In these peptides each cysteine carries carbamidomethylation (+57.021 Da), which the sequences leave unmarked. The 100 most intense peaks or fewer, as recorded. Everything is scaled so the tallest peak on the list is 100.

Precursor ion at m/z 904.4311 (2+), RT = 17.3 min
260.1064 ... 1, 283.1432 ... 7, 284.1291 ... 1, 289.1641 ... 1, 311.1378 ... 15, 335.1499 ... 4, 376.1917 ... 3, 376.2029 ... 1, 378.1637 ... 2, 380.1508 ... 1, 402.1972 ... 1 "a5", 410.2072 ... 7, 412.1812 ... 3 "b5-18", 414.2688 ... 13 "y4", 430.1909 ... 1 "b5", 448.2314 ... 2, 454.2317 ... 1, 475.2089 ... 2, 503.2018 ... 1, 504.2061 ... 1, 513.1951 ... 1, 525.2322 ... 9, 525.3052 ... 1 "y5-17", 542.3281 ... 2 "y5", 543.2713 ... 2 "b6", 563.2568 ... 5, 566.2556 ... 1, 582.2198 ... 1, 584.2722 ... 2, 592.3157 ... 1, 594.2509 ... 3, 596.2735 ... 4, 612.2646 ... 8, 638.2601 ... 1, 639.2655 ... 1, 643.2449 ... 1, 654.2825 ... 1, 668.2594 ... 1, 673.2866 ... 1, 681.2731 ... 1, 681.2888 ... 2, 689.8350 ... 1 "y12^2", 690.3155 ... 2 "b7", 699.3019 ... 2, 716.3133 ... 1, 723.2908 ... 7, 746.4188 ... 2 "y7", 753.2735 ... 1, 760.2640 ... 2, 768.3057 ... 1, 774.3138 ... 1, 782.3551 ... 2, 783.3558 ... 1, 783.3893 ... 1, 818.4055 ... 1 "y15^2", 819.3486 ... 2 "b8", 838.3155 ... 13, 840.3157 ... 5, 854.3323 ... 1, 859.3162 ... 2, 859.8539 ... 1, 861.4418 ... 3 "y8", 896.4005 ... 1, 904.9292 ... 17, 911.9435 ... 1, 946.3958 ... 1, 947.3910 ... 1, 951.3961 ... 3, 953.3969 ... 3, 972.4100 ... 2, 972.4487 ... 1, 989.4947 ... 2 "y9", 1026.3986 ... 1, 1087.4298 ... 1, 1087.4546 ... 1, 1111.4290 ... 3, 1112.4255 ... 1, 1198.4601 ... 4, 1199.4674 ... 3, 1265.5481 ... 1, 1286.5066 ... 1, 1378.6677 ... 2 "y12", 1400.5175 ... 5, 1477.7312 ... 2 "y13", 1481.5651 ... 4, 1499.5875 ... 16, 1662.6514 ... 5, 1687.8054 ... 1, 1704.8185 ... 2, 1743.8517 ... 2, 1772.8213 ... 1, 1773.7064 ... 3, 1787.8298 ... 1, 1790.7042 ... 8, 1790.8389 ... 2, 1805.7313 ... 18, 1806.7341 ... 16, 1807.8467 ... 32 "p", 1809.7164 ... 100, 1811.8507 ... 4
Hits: {"GDASVLM[+15.9949]EQDGFQPLGK": "high"}
Elemental formula: C77H122N20O28S | Calculated monoisotopic mass: 1806.8458 Da | Backbone bonds with an ion: 10 of 16 | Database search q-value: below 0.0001 | From protein: Uncharacterized protein (Amuc_0520, B2UNY8) | Location: 162-178 | Organism: Akkermansia muciniphila | Precursor neutral mass: 1806.848 Da | Stretches of unproven order: G1-D2, A3-S4, G11-F12, P14-K17
Further peaks fit a co-eluting peptide: FYVDSSCIDCDLCR [z=2] - b2 at 311.1378; y2 at 335.1499; b3 at 410.2072; y3 at 448.2314; b4 at 525.2322; y4 at 563.2568; b5 at 612.2646; y5 at 723.2908; y6 at 838.3155; y7 at 951.3961; b8 at 972.4100; b9 at 1087.4298; y8 at 1111.4290; y9 at 1198.4601; y11 at 1400.5175; y12 at 1499.5875; y13 at 1662.6514

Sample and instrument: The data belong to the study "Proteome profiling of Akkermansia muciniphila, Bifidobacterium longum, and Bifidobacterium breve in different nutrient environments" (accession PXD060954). The sample was sourced from Akkermansia muciniphila ATCC BAA-835. Proteins were digested with trypsin. MS instrument: timsTOF Pro.